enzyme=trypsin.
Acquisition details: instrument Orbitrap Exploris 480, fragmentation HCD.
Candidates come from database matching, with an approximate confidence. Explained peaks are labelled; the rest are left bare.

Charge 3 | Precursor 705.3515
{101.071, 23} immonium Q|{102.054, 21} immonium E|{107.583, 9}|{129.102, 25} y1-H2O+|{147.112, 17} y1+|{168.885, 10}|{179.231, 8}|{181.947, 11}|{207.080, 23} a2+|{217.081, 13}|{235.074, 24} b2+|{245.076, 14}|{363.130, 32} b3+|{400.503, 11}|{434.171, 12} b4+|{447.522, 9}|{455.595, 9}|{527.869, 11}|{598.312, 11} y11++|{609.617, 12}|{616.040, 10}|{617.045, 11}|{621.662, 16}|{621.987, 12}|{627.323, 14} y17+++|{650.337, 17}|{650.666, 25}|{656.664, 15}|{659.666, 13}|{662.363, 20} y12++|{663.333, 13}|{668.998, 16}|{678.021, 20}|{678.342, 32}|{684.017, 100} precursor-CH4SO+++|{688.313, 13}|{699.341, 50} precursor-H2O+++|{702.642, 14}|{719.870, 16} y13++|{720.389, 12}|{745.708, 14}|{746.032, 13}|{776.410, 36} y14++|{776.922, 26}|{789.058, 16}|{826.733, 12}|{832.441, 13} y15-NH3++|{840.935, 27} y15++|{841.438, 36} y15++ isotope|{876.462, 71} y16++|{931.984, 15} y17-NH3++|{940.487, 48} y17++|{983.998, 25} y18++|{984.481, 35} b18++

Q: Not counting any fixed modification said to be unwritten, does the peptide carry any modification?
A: Yes, the peptide has oxidation on M1.

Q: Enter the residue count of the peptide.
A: 19 residues.

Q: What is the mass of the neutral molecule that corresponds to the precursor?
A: From (m/z − 1.00728) × 3 we get 2113.033 Da.

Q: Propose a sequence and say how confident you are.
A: M[Oxidation]SQAELDKQAARQHNTAAK
Conf.: confident, 99%